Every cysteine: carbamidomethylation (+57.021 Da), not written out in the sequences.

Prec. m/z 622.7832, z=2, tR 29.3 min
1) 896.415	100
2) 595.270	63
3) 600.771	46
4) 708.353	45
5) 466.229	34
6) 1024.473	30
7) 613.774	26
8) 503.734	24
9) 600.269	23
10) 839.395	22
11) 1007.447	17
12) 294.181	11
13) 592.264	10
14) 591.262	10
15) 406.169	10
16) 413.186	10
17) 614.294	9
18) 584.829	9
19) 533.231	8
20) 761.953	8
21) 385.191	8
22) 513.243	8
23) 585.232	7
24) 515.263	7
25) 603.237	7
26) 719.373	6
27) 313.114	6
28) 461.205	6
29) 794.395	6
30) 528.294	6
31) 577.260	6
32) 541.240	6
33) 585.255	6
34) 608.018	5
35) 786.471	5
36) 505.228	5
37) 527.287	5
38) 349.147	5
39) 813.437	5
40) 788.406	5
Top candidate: GYQGMIEGDFK
ID confidence: confident, 99%
Alternative assignments: nothing close
Mods: none | Elemental formula: C55H81N13O18S | Monoisotopic mass: 1243.5543 Da | Share of listed intensity explained: 62% | Bonds covered: 7 of 10 | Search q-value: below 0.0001 | Precursor neutral mass: 1243.552 Da | Order not shown by the fragments: G1-Y2, G8-D9, F10-K11
Peak labels: y(2) 294.181, b(3) 349.147, b(4) 406.169, y(4) 466.229, y(9)-H2O^2 503.734, y(5)-H2O 577.260, y(5) 595.270, prec-H2O^2 613.774, y(6) 708.353, y(7) 839.395, y(8) 896.415, y(9)-NH3 1007.447, y(9) 1024.473

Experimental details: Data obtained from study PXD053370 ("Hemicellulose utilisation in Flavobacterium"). Origin (species): Flavobacterium sp. F52. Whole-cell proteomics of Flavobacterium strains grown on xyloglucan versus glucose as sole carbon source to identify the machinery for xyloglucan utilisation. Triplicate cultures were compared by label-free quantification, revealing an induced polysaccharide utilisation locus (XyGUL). Sample details: material: whole cells; medium: minimal A medium with glucose. The digesting enzyme was trypsin. Measurements were performed with Orbitrap Fusion as the instrument.